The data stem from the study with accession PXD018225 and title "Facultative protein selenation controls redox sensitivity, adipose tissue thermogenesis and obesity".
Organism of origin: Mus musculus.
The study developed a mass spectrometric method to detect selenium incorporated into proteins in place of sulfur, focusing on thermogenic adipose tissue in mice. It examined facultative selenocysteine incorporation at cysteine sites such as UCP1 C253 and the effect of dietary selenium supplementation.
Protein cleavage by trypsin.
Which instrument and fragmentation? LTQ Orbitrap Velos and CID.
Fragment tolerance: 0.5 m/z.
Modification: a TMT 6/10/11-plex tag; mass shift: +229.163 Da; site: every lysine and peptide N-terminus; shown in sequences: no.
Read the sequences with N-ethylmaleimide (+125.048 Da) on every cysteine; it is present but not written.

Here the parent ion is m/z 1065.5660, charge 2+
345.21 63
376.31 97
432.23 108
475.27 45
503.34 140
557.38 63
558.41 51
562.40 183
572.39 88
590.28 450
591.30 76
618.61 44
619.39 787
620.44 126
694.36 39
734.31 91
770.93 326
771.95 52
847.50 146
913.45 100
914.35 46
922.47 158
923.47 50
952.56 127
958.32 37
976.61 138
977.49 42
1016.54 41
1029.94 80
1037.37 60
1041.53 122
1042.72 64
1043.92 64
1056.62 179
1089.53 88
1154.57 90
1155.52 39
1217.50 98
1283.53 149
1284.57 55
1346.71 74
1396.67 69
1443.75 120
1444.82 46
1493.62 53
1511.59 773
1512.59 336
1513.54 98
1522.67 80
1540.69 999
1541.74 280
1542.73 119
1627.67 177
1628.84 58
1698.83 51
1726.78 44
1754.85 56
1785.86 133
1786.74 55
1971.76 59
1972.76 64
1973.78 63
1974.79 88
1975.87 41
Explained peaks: 376.31 y1 +K | 562.40 y2 +W | 619.39 y3 +G | 734.31 y4 +D | 847.50 y5 +L | 976.61 y6 +E | 1089.53 y7 +L | 1217.50 y8 +Q | 1346.71 y9 +E | 1443.75 y10 +P | 1540.69 y11 +P | 770.93 y11^2 | 1627.67 y12 +S | 1698.83 y13 +A | 1785.86 y14 +S | 345.21 b1 +D | 432.23 b2 +S | 503.34 b3 +A | 590.28 b4 +S | 913.45 b7 +PPE | 1041.53 b8 +Q | 1154.57 b9 +L | 1283.53 b10 +E | 1396.67 b11 +L | 1511.59 b12 +D | 1754.85 b14 +GW | 1522.67 y11-H2O | 572.39 b4-H2O | 1493.62 b12-H2O | 475.27 a3 | 1726.78 a14 | 1056.62 parent-H2O^2 | 591.30 b4+i | 620.44 y3+i | 914.35 b7+i | 977.49 y6+i | 1042.72 b8+i | 1155.52 b9+i | 1284.57 b10+i | 1444.82 y10+i | 1512.59 b12+i | 1541.74 y11+i | 1628.84 y12+i | 1786.74 y14+i
Candidates, best first:
1. DSASPPEQLELDGWK | 0.99
Modifications: only the fixed ones
Chemical formula: C89[13C]8H150N20[15N]2O31
Theoretical neutral mass: 2129.1046 Da
Precursor error: +6.0 ppm
Explained intensity: 84%
Backbone bonds with an ion: 14 of 14
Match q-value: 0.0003
Taxon: Mus musculus
Measured neutral mass: 2129.117 Da
Residues whose order the peaks leave open: none